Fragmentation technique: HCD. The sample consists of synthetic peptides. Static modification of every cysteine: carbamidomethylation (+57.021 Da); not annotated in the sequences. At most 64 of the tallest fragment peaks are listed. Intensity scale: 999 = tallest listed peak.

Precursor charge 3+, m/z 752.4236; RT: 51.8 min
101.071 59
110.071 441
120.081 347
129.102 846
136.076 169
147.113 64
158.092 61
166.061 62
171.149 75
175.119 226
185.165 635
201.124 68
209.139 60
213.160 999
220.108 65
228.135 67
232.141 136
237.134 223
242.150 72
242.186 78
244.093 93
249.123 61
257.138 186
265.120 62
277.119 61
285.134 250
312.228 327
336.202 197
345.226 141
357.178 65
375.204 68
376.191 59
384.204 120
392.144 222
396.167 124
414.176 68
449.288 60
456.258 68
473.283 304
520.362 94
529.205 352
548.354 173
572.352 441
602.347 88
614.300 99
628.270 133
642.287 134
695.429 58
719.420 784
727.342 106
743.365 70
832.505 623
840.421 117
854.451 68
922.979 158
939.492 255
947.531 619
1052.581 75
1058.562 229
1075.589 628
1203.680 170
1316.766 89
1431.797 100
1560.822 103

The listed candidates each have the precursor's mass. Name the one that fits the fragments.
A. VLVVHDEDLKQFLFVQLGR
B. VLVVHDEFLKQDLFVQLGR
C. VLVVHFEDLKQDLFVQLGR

C fits best. The matched b and y ions number 12 for A, 19 for B and 21 for C.

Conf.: 99%
Marked peaks:
ion	m/z
b2	213.16
y6	719.42
a2	185.17
y9	1075.59
y7	832.51
y8	947.53
y5	572.35
H immonium	110.07
internal HFED	529.21
F immonium	120.08
b3	312.23
y4	473.28
b8	939.49
internal HF	285.13
y9-17	1058.56
y1	175.12
internal VH	237.13
internal FED	392.14
internal VVH	336.20
internal HF-28	257.14
b5	548.35
y10	1203.68
y15(2+)	922.98
y3	345.23
y2	232.14
internal HFE-18	396.17
internal VHF	384.20
y12	1431.80
a5	520.36
internal QD	244.09
y11	1316.77
y10(2+)	602.35
internal LK	242.19
b9	1052.58
internal QL	242.15
internal FVQ	375.20
y4-17	456.26
y14(2+)	854.45
internal HFE	414.18
internal VQ	228.14
internal QDL	357.18
internal FE	277.12
y1-17	158.09
internal FE-28	249.12
internal VH-28	209.14
internal LVVH	449.29
Q immonium	101.07
b6	695.43